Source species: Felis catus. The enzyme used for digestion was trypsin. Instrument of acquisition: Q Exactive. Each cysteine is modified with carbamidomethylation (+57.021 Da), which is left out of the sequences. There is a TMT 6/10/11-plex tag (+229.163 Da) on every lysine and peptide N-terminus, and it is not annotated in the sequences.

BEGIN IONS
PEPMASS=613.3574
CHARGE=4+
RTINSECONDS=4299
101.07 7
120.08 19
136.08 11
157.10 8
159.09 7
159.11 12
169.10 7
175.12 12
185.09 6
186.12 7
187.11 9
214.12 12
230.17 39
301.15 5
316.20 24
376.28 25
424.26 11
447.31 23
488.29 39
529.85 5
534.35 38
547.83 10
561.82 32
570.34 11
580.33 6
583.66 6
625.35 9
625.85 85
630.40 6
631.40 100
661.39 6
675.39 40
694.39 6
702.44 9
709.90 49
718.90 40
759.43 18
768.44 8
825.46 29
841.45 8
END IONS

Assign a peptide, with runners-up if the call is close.
1. KMEQFQVSVNVAPSAK (99%)

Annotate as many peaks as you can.
101.07 imm. Q; 120.08 imm. F; 157.10 internal-PS-CO; 159.11 internal-VS-CO; 169.10 internal-AP; 185.09 internal-PS; 186.12 internal-VN-CO; 187.11 internal-VS; 214.12 internal-VN; 230.17 whole tag; 301.15 internal-SVN; 316.20 y4^2+; 376.28 y1; 424.26 b3^2+; 447.31 y2; 488.29 b4^2+; 534.35 y3; 561.82 b5^2+; 625.85 b6^2+; 631.40 y4; 675.39 b7^2+; 702.44 y5; 709.90 b8-H2O^2+; 718.90 b8^2+; 759.43 b9-H2O^2+; 768.44 b9^2+; 825.46 b10^2+

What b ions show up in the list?
b3, b4, b5, b6, b7, b8, b9 and b10.

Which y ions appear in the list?
y1, y2, y3, y4 and y5.